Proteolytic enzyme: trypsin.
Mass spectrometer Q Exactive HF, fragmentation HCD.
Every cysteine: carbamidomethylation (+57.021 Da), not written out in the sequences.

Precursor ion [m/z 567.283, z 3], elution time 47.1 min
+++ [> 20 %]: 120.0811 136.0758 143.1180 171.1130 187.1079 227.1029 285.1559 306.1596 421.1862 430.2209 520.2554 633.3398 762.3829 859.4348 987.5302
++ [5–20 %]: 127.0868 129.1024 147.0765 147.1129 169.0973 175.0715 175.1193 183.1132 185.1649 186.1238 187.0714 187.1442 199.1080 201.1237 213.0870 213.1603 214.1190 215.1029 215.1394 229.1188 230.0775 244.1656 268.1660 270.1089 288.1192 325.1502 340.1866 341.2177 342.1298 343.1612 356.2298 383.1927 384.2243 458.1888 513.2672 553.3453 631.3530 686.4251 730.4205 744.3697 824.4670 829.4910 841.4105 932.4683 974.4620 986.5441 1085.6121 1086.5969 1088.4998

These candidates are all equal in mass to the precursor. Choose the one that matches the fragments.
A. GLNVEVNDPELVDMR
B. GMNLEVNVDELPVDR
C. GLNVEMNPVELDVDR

A

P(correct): 99%
Peak identities:
| m/z | ion |
|---|---|
| 306.16 | y2+ |
| 187.11 | int. VD-CO |
| 859.43 | y7+ |
| 633.34 | y5+ |
| 143.12 | a2+ |
| 520.26 | y4+ |
| 285.16 | b3+ |
| 421.19 | y3+ |
| 171.11 | b2+ |
| 430.22 | y7++ |
| 227.10 | int. PE |
| 762.38 | y6+ |
| 186.12 | int. NV-CO |
| 214.12 | int. NV |
| 175.12 | y1+ |
| 215.10 | int. VD |
| 201.12 | int. VE-CO |
| 185.16 | int. LV-CO |
| 343.16 | int. NVE |
| 199.11 | int. PE-CO |
| 384.22 | b4+ |
| 229.12 | int. VE |
| 356.23 | a4+ |
| 841.41 | b8+ |
| 1088.50 | y9+ |
| 744.37 | y6-H2O+ |
| 513.27 | b5+ |
| 974.46 | y8+ |
| 342.13 | int. DPE |
| 230.08 | int. ND |
| 213.09 | int. DP |
| 213.16 | int. LV |
| 340.19 | int. PEL |
| 325.15 | int. NVE-H2O |
| 458.19 | int. EVND |